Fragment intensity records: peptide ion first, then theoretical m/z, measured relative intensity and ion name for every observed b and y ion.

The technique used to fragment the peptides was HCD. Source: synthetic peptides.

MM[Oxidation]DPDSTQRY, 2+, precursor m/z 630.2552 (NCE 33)
182.081 (0.014) [y1] 279.083 (0.163) [b2] 338.182 (0.033) [y2] 394.110 (0.175) [b3] 433.704 (0.101) [y7(2+)] 466.241 (0.039) [y3] 491.217 (0.010) [y8(2+)] 539.718 (0.003) [b9(2+)]
564.735 (0.020) [y9(2+)] 567.289 (0.048) [y4] 606.190 (0.004) [b5] 654.321 (0.259) [y5] 769.348 (0.093) [y6] 866.400 (1.000) [y7] 981.427 (0.401) [y8] 1128.463 (0.041) [y9]

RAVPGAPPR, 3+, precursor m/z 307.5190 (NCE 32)
175.119 (1.000) [y1] 185.116 (0.061) [y3(2+)] 228.146 (0.323) [b2] 272.172 (0.523) [y2] 297.672 (0.049) [y6(2+)] 327.214 (0.796) [b3] 369.224 (0.718) [y3] 440.262 (0.092) [y4]
481.288 (0.915) [b5] 497.283 (0.424) [y5] 594.336 (0.046) [y6]

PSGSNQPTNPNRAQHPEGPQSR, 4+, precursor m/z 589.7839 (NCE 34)
185.092 (0.219) [b2] 385.693 (0.975) [y7(2+)] 454.223 (0.113) [y8(2+)] 491.915 (0.142) [y13(3+)] 544.284 (0.585) [y5] 571.247 (0.132) [b6] 595.963 (0.508) [y16(3+)] 673.326 (0.238) [y6]
724.681 (0.535) [y20(3+)] 725.345 (0.579) [b14(2+)] 737.369 (0.663) [y13(2+)] 753.692 (0.910) [y21(3+)] 770.379 (0.645) [y7] 793.875 (0.203) [b15(2+)] 794.390 (0.360) [y14(2+)] 844.914 (0.205) [y15(2+)]
893.441 (1.000) [y16(2+)]

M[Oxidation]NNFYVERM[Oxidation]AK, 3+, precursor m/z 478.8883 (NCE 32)
147.113 (0.326) [y1] 218.150 (0.091) [y2] 261.147 (0.111) [y4(2+)] 262.086 (0.233) [b2] 325.668 (0.255) [y5(2+)] 365.185 (0.053) [y3] 375.202 (1.000) [y6(2+)] 376.129 (0.067) [b3]
456.734 (0.944) [y7(2+)] 521.286 (0.140) [y4] 523.197 (0.070) [b4] 530.268 (0.734) [y8(2+)] 587.290 (0.396) [y9(2+)] 644.311 (0.225) [y10(2+)] 650.329 (0.334) [y5] 686.260 (0.016) [b5]
749.397 (0.278) [y6] 912.461 (0.187) [y7] 1059.529 (0.040) [y8]

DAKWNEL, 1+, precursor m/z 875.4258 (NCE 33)
132.102 (0.012) [y1] 187.071 (0.049) [b2] 261.145 (0.044) [y2] 315.166 (0.430) [b3] 375.187 (0.066) [y3] 501.246 (1.000) [b4] 561.267 (0.102) [y4] 615.289 (0.223) [b5]
689.362 (0.228) [y5] 744.331 (0.238) [b6] 760.399 (0.061) [y6]

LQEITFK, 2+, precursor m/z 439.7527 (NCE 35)
147.113 (0.584) [y1] 242.150 (0.469) [b2] 294.181 (0.668) [y2] 371.193 (0.169) [b3] 383.211 (0.042) [y6(2+)] 395.229 (1.000) [y3] 508.313 (0.313) [y4] 637.356 (0.811) [y5]
765.414 (0.517) [y6]

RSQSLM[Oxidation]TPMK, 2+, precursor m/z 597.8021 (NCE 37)
147.113 (0.715) [y1] 244.140 (0.034) [b2] 278.153 (0.353) [y2] 286.661 (0.090) [b5(2+)] 360.179 (0.231) [b6(2+)] 372.199 (0.094) [b3] 375.206 (1.000) [y3] 410.703 (0.094) [b7(2+)]
459.229 (0.247) [b8(2+)] 459.231 (0.247) [b4] 476.254 (0.166) [y4] 572.315 (0.575) [b5] 719.350 (0.254) [b6] 820.398 (0.464) [b7] 1048.491 (0.100) [b9]